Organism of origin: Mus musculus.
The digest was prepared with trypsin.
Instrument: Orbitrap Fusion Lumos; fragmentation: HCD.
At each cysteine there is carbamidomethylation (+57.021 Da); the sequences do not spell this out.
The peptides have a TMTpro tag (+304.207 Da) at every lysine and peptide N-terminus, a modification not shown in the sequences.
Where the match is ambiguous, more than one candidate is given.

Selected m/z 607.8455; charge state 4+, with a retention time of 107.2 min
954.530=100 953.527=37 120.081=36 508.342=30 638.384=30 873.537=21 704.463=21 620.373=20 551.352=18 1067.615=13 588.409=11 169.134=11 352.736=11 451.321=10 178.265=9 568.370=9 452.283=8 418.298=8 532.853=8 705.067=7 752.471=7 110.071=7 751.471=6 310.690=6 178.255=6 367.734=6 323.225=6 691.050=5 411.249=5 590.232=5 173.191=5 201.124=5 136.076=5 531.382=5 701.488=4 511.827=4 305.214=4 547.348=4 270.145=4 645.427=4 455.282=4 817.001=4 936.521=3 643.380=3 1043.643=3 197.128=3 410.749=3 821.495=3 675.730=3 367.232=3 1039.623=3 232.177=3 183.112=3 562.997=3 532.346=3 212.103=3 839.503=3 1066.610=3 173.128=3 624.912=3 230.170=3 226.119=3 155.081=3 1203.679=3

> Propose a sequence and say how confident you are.
ILGLGDLGCYGMGIPVGK (confidence 99%)

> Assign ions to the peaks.
| m/z | ion |
|---|---|
| 508.342 | y2+ |
| 873.537 | b6+ |
| 704.463 | y4+ |
| 588.409 | b3+ |
| 352.736 | y4++ |
| 451.321 | y1+ |
| 418.298 | b1+ |
| 136.076 | Y immonium |
| 531.382 | b2+ |
| 701.488 | b4+ |
| 305.214 | whole tag |
| 1043.643 | b8+ |
| 367.232 | internal GIPV |
| 1203.679 | b9+ |

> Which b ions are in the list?
b1, b2, b3, b4, b6, b8 and b9.